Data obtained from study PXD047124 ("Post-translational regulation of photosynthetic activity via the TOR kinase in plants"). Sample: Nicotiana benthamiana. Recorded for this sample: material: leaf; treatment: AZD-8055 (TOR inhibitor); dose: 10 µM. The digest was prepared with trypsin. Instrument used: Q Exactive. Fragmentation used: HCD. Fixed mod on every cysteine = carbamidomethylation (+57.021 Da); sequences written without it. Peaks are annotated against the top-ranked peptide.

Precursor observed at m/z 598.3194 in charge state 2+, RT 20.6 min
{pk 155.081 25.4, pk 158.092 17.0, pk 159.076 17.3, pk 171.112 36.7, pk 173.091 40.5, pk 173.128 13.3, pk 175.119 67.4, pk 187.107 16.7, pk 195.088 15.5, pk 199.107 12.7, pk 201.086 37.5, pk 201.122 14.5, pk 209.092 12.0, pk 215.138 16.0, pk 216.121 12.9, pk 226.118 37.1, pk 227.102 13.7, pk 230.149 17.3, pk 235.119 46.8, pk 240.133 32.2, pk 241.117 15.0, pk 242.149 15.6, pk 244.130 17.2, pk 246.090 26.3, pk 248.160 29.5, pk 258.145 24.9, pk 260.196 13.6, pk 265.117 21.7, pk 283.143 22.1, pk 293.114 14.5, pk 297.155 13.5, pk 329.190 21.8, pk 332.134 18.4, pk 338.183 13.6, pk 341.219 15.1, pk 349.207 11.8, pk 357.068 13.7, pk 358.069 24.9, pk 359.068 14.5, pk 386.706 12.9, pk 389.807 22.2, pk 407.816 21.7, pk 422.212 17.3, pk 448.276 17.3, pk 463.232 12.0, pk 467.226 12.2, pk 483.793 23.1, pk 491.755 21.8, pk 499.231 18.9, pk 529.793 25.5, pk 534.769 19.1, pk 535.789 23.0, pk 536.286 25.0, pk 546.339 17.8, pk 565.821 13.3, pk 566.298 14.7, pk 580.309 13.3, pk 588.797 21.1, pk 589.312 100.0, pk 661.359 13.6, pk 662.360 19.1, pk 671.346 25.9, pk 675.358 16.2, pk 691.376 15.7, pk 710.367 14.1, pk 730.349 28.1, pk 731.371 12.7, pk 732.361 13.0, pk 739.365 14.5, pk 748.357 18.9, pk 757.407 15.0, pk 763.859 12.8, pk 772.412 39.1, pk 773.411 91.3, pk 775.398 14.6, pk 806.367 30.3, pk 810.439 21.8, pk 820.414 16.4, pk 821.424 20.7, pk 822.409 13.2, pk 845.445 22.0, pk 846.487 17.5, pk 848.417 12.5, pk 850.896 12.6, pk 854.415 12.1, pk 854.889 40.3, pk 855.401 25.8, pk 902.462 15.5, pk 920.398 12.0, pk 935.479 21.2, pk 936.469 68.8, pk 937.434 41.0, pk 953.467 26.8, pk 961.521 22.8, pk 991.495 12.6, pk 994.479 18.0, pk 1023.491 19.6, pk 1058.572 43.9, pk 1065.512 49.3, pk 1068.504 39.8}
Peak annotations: 248.160 is y2 +TK | 349.207 is y3 +T | 448.276 is y4 +V | 662.360 is y6 +VD | 846.487 is y8 +LA | 961.521 is y9 +D | 1058.572 is y10 +P | 529.793 is y10(2+) | 235.119 is b2 +HP | 463.232 is b4 +DL | 748.357 is b7 +AVD | 230.149 is y2-H2O | 332.134 is b3-H2O | 730.349 is b7-H2O | 589.312 is prec-H2O(2+)
Sequence: HPDLAVDVTTK (confidence 99%)
Modified residues: none; Molecular formula: C52H86N14O18; Matched intensity: 19%; Neutral mass: 1194.624 Da; Stretches of unproven order: V6-D7, T10-K11